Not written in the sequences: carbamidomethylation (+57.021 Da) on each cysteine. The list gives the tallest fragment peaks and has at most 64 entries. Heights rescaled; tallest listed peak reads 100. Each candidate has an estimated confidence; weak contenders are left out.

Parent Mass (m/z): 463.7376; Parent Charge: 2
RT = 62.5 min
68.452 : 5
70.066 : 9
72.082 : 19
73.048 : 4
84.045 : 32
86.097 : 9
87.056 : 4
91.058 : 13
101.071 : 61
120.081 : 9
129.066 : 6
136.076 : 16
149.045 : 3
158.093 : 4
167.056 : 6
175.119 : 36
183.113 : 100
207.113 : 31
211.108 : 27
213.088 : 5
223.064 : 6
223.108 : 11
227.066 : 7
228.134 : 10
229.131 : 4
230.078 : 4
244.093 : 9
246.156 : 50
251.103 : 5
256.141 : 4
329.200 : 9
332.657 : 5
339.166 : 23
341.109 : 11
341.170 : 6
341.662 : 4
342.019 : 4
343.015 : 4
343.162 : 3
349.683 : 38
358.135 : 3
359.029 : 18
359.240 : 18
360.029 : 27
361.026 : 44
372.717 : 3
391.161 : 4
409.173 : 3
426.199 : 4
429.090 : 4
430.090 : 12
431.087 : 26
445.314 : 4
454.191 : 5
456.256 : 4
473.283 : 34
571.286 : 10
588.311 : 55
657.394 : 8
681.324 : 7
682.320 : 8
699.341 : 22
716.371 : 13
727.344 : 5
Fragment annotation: 175.119 (y1+), 246.156 (y2+), 359.240 (y3+), 473.283 (y4+), 588.311 (y5+), 716.371 (y6+), 211.108 (b2+), 339.166 (b3+), 454.191 (b4+), 681.324 (b6+), 158.093 (y1-NH3+), 229.131 (y2-NH3+), 456.256 (y4-NH3+), 571.286 (y5-NH3+), 699.341 (y6-NH3+), 349.683 (y6-H2O++), 84.045 (a1+), 183.113 (a2+), 426.199 (a4+), 228.134 (internal VQ), 230.078 (internal DN), 244.093 (internal QD), 343.162 (internal VQD), 358.135 (internal QDN), 72.082 (imm. V), 86.097 (imm. L/I), 87.056 (imm. N), 101.071 (imm. Q)
Suggested sequence: [Gln->pyro-Glu]-QVQDNLAR
Certainty: 99%
Formula: C38H63N13O14
Error: -1.2 ppm
Share of listed intensity explained: 63%
Backbone bonds with an ion: 6 of 7
Measured neutral mass: 925.461 Da

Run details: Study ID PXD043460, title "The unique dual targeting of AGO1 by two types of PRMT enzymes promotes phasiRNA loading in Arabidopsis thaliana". The sample was taken from Arabidopsis thaliana. Experimental condition: extract: in-gel trypsin digest. Enzyme used for proteolysis: trypsin. Instrument of acquisition: Q Exactive.